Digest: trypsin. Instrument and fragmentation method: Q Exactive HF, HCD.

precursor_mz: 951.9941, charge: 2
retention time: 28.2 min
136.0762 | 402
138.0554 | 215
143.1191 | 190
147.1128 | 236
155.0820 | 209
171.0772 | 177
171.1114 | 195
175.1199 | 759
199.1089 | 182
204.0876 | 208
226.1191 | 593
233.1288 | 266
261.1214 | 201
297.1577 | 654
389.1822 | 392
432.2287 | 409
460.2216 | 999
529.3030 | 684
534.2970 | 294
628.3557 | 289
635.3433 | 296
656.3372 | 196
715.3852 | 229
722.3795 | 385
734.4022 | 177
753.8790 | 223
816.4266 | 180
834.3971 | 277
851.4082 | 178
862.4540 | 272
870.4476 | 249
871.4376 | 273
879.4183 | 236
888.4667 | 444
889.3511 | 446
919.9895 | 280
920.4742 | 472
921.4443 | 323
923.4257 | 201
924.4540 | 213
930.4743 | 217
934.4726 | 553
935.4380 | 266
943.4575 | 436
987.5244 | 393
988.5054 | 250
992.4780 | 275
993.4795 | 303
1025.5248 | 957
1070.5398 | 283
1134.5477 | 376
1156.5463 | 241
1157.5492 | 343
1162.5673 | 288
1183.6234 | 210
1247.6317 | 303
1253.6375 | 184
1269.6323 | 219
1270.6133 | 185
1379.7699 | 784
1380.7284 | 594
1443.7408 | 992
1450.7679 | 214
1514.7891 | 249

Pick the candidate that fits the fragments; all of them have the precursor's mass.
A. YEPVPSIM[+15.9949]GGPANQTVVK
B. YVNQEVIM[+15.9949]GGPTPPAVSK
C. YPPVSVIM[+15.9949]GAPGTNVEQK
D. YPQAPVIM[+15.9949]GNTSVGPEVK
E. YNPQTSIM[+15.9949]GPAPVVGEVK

D (YPQAPVIM[+15.9949]GNTSVGPEVK). Matched b and y fragment ions: 2 for A, 4 for B, 3 for C, 16 for D and 2 for E.

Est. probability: 99%
Ions assigned: Imm-Y at 136.0762 | y1 at 147.1128 | a2 at 233.1288 | b2 at 261.1214 | int(PQA) at 297.1577 | b3 at 389.1822 | b4 at 460.2216 | y5 at 529.3030 | y6 at 628.3557 | b6 at 656.3372 | y7 at 715.3852 | y14(2+) at 722.3795 | y17(2+) at 870.4476 | p-CH4SO(2+) at 919.9895 | y9 at 930.4743 | p-NH3(2+) at 943.4575 | y10 at 987.5244 | y11 at 1134.5477 | y12 at 1247.6317 | y14 at 1443.7408 | y15 at 1514.7891